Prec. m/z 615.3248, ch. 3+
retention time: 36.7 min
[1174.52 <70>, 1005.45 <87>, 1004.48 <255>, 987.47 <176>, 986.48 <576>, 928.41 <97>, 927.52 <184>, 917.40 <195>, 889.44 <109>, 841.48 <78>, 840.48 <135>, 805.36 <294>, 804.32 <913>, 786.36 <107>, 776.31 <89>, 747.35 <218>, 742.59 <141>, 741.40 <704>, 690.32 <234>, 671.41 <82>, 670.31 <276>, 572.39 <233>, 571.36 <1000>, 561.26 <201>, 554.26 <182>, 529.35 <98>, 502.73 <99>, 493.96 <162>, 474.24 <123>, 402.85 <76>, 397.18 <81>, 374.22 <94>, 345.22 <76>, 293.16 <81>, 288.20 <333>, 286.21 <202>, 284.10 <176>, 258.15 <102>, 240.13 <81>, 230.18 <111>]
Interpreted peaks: y2 = 288.20; y4 = 474.24; y5 = 571.36; y5²⁺ = 286.21; y6 = 670.31; y7 = 741.40; y8 = 840.48; y9 = 927.52; b1 = 345.22; b3 = 561.26; b4 = 690.32; b5 = 747.35; b5²⁺ = 374.22; b6 = 804.32; b6²⁺ = 402.85; b7 = 917.40; b8 = 1004.48; b8²⁺ = 502.73; b10 = 1174.52; y5-NH3 = 554.26; b6-H2O = 786.36; b8-H2O = 986.48; b8-H2O²⁺ = 493.96; a6 = 776.31; a7 = 889.44; y5 M+1 = 572.39; y6 M+1 = 671.41; y7 M+1 = 742.59; b6 M+1 = 805.36; y8 M+1 = 841.48; y9 M+1 = 928.41; b8-H2O M+1 = 987.47; b8 M+1 = 1005.45
Match: [+229.1629]-DSEEGGLSVAVPGEIR
Confidence: confident
Modifications: a TMT 6/10/11-plex tag on the N-terminus
Formula: C75[13C]4H131N20[15N]O29
Theoretical neutral mass: 1842.9526 Da
Precursor error: -0.0 ppm
Backbone bonds with an ion: 12 of 15
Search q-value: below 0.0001
Organism: Mus musculus
Observed mass: 1842.953 Da

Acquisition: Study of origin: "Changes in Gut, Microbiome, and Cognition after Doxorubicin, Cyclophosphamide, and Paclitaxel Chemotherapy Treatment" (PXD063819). The sample analysed here came from Mus musculus. Enzyme used for proteolysis: trypsin. For these measurements the instrument was Orbitrap Eclipse. The fragment scans are low resolution (about ±0.5 m/z).